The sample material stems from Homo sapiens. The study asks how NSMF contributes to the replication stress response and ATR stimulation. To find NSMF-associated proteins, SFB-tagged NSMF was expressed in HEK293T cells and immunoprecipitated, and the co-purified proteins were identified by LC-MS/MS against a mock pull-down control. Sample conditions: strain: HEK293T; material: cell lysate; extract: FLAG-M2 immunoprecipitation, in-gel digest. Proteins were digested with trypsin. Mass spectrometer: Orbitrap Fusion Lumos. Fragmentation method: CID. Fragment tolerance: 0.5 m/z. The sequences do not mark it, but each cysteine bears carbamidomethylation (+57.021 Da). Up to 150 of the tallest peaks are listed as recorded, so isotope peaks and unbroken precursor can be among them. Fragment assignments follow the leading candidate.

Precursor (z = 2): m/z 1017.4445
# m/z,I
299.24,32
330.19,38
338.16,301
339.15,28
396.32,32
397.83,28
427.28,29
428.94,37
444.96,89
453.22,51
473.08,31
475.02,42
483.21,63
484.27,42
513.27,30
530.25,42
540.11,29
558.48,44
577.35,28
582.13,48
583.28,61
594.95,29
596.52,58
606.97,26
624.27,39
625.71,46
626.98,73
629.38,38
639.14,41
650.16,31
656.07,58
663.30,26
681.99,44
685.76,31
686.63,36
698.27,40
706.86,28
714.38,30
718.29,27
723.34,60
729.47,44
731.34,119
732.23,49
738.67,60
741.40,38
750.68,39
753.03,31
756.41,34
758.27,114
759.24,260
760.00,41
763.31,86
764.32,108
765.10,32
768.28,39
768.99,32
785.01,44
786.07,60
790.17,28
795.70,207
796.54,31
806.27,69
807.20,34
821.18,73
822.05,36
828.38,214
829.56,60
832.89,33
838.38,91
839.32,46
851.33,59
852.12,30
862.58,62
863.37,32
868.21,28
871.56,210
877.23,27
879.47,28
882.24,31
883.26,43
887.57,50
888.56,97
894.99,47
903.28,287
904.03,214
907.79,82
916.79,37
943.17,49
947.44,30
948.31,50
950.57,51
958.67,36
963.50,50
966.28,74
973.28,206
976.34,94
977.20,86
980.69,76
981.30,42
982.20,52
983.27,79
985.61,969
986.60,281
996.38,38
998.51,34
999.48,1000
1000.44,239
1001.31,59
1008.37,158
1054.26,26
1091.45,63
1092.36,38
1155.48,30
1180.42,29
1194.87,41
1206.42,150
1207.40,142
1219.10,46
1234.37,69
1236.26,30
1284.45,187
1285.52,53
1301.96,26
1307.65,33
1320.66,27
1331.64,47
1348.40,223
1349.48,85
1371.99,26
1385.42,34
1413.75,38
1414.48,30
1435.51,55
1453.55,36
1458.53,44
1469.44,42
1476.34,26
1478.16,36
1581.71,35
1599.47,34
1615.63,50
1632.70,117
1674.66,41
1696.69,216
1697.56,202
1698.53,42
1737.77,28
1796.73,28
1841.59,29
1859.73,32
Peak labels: y2+ (338.16), y3+ (453.22), a5+ (530.25), y5-H2O+ (663.30), y12++ (795.70), y6+ (828.38), y6+ iso1 (829.56), y14++ (903.28), b8+ (963.50), precursor-H2O++ (1008.37), b9+ (1091.45), b9+ iso1 (1092.36), b10+ (1206.42), b10+ iso1 (1207.40), y9+ (1234.37), y10+ (1348.40), y10+ iso1 (1349.48), b13+ (1581.71), b14+ (1696.69), b14+ iso1 (1697.56), b15+ (1859.73)
Top candidate: LDSELKNM[+31.9898]QDM[+15.9949]VEDYR, 90%
PTMs: dioxidation on M8 and oxidation on M11 | Intensity explained: 23% | Taxon: Homo sapiens | Neutral mass: 2032.874 Da